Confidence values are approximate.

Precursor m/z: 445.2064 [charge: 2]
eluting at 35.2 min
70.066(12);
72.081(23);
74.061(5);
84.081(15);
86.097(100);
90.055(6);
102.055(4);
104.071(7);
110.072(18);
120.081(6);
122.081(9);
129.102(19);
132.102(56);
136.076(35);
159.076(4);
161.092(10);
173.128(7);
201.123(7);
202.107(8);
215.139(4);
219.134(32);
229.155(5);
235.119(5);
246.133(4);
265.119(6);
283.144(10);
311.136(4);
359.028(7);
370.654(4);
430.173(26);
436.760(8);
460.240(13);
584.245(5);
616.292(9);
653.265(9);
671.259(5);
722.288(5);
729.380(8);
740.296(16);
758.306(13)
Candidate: YEHPGSSL, 99%
Modifications: none | Theoretical neutral mass: 888.3977 Da | Intensity explained: 66% | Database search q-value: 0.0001 | Measured neutral mass: 888.398 Da | Residues whose order the peaks leave open: Y1-H3, P4-G5
Explained peaks:
70.066(12) = imm P;
72.081(23) = unknown;
74.061(5) = unknown;
84.081(15) = unknown;
86.097(100) = imm L/I;
90.055(6) = unknown;
102.055(4) = imm E;
104.071(7) = unknown;
110.072(18) = imm H;
120.081(6) = unknown;
122.081(9) = unknown;
129.102(19) = unknown;
132.102(56) = y1;
136.076(35) = imm Y;
159.076(4) = unknown;
161.092(10) = unknown;
173.128(7) = unknown;
201.123(7) = y2-18;
202.107(8) = unknown;
215.139(4) = unknown;
219.134(32) = y2;
229.155(5) = unknown;
235.119(5) = internal HP;
246.133(4) = unknown;
265.119(6) = a2;
283.144(10) = unknown;
311.136(4) = unknown;
359.028(7) = unknown;
370.654(4) = b7-18^2;
430.173(26) = b3;
436.760(8) = unknown;
460.240(13) = y5;
584.245(5) = b5;
616.292(9) = unknown;
653.265(9) = b6-18;
671.259(5) = unknown;
722.288(5) = unknown;
729.380(8) = unknown;
740.296(16) = b7-18;
758.306(13) = b7

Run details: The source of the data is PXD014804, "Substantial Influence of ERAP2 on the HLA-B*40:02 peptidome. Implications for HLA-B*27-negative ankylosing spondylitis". Sampled organism(s): Homo sapiens. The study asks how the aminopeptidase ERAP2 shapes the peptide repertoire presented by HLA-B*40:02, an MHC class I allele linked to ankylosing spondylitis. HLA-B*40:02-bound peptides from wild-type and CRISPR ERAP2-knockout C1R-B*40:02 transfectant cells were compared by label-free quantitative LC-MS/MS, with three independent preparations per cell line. Sample conditions: strain: HMy2.C1R transfected with HLA-B*40:02; material: B lymphoblastoid cells; extract: HLA class I-bound peptides (W6/32 immunoaffinity, acid elution). Undigested sample; no protease applied. For these measurements the instrument was Q Exactive and fragmentation was done by HCD.